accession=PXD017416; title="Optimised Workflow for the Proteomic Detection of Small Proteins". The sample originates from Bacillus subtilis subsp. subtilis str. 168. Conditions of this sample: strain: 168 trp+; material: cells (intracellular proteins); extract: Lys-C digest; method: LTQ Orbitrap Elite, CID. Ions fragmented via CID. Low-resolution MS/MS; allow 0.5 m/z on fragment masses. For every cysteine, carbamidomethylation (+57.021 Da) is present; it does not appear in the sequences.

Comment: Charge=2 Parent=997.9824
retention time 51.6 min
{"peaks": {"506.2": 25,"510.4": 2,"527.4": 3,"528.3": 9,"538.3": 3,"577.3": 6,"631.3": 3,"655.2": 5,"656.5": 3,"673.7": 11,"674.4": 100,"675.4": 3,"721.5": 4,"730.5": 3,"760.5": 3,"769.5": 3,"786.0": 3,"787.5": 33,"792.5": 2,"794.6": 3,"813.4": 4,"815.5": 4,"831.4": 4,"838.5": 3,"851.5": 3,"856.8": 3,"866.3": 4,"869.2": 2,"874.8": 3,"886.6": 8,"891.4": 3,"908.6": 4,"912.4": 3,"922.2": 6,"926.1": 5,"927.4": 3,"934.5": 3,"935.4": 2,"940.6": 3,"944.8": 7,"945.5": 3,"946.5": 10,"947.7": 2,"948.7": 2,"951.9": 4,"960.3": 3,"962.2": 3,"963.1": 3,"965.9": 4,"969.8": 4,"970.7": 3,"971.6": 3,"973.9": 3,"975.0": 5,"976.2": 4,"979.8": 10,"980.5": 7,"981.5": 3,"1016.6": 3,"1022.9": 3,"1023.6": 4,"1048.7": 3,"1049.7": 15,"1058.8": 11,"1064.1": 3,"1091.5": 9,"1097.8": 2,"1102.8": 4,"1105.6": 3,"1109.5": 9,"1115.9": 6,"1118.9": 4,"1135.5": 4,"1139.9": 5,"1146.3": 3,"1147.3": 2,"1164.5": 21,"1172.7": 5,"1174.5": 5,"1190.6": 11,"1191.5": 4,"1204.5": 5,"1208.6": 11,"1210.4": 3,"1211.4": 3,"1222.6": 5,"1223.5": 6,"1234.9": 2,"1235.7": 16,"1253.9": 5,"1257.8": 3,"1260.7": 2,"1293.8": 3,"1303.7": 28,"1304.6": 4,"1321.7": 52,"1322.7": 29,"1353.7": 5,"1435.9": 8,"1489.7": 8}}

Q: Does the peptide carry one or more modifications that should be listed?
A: No modification to report.

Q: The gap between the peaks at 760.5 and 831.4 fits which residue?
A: The gap comes to 70.9. The residue that fits is alanine (A), residue mass 71.0.

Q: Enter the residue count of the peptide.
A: Residues: 18.

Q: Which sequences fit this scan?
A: VSEDELSADYVIPAPFDK, very strong, 99%

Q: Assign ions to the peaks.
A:
- 674.4: y6
- 1321.7: b12
- 787.5: y7
- 1322.7: y12
- 1303.7: b12-H2O
- 506.2: y4
- 1164.5: y10
- 1235.7: y11
- 1049.7: y9
- 1208.6: b11
- 1190.6: b11-H2O
- 946.5: b9
- 1091.5: b10-H2O
- 1109.5: b10
- 1435.9: y13
- 886.6: y8
- 1489.7: b14
- 577.3: y5
- 1191.5: b11-H2O iso1
- 831.4: b8
- 1304.6: b12-H2O iso1
- 813.4: b8-H2O
- 760.5: b7
- 675.4: y6 iso1
- 947.7: b9 iso1

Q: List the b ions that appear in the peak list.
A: b7, b8, b9, b10, b11, b12 and b14.